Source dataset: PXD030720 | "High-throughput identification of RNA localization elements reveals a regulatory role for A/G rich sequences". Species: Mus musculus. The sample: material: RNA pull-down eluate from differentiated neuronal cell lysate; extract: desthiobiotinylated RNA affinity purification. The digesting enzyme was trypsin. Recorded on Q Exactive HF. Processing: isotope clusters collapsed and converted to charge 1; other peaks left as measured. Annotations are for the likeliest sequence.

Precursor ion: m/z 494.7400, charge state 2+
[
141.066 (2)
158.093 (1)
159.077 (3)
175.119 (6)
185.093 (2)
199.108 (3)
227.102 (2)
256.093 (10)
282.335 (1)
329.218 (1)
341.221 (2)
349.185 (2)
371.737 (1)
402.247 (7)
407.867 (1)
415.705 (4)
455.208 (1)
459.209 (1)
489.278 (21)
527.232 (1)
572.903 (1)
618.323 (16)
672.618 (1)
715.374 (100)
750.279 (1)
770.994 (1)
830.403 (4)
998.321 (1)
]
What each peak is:
m/z 175.119: y1 +R
m/z 402.247: y4 +GVA
m/z 489.278: y5 +S
m/z 618.323: y6 +E
m/z 715.374: y7 +P
m/z 830.403: y8 +D
m/z 415.705: y8++
m/z 159.077: b2 +AS
m/z 158.093: y1-NH3
m/z 349.185: y7-H2O++
m/z 141.066: b2-H2O
m/z 256.093: b3-H2O
m/z 199.108: internal-PE-CO
m/z 227.102: internal-PE
Putative peptide: ASDPESGVAR (99%)
Modified residues: none
Formula: C39H65N13O17
Calculated monoisotopic mass: 987.4621 Da
Mass error: +3.3 ppm
Share of listed intensity explained: 91%
Bond coverage: 6 of 9
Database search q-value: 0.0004
From protein: Probable ATP-dependent RNA helicase DDX56 (Ddx56, Q9D0R4)
Position in protein: 338-347
Taxon: Mus musculus
Precursor neutral mass: 987.465 Da